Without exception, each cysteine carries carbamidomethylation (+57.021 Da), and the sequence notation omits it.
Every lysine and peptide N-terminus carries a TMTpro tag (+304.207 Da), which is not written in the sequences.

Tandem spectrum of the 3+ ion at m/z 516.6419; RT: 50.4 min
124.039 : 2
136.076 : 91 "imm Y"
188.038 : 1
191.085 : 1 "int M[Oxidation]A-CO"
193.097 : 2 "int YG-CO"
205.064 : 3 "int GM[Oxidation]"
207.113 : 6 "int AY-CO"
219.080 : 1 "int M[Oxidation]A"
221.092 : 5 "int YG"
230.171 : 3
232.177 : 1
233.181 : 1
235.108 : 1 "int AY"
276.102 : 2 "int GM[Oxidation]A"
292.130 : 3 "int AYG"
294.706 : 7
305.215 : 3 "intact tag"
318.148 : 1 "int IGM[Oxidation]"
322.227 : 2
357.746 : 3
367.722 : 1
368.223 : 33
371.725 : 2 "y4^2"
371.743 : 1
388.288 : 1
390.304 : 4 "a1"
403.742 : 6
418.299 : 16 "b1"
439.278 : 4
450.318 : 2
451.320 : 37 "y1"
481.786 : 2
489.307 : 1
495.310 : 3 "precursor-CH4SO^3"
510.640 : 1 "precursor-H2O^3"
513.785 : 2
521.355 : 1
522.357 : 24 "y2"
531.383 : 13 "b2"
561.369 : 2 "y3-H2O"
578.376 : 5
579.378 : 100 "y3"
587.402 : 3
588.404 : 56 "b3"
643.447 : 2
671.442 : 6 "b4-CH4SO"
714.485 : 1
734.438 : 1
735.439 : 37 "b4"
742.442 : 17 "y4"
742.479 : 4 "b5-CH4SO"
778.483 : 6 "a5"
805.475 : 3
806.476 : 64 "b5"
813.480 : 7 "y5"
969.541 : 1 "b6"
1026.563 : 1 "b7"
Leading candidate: IIGM[Oxidation]AYGAK
Estimated probability: 99%
Other contenders: none in contention
Chemical formula: C58[13C]14H120N12[15N]4O18S; Matched intensity: 85%; Bonds covered: 8 of 8; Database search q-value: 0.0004; From protein: ATP synthase F(0) complex subunit e, mitochondrial (Atp5me, Q06185); Taxon: Mus musculus; Measured neutral mass: 1546.904 Da; Specificity: one end was not made by the enzyme; Residues whose order the peaks leave open: none

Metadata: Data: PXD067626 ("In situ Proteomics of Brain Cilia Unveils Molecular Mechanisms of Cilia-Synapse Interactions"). The sample under study is from Mus musculus. Sample conditions: extract: streptavidin-enriched biotinylated proteins; fraction: fraction 11. enzyme=trypsin. Ion dissociation was performed by HCD.